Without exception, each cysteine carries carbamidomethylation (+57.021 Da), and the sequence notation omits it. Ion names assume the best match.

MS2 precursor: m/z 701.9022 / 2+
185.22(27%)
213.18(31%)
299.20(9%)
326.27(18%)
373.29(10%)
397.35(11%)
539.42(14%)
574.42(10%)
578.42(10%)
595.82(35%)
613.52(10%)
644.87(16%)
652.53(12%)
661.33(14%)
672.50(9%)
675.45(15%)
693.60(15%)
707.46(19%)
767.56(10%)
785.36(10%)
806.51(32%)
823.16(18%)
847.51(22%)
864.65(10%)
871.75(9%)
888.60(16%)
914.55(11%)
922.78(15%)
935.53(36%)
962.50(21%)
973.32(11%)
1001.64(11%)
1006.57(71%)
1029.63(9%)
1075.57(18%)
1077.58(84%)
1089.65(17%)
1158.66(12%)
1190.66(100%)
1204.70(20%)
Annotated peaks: 185.22 (a2), 213.18 (b2), 326.27 (b3), 397.35 (b4), 539.42 (y10++), 578.42 (y5), 595.82 (y11++), 652.53 (y12++), 707.46 (y6), 806.51 (y7), 935.53 (y8), 1006.57 (y9), 1077.58 (y10), 1190.66 (y11)
Candidate sequences:
#1 VILAAEVETAMKK | very high, 99%
Mods: none | Chemical formula: C62H111N15O19S | Precursor mass error: -0.2 ppm | Bond coverage: 8 of 12 | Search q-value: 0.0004 | Order taken from the database: T9-K13

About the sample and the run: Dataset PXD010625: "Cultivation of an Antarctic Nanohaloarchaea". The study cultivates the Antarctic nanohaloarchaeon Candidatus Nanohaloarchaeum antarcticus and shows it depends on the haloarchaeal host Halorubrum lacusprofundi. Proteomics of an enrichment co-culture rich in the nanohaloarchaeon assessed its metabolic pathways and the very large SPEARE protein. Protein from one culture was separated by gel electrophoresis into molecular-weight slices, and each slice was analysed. Sample conditions: run type: fraction series; organism: Candidatus Nanohaloarchaeum antarcticus with Halorubrum lacusprofundi (enrichment co-culture); material: cells (whole cell protein extract); extract: SDS-PAGE gel slice, in-gel trypsin digest; fraction: gel slice below 52 kDa. The digest was prepared with trypsin. Data acquired on Orbitrap Fusion Lumos. Expect fragment mass errors of up to 0.5 m/z.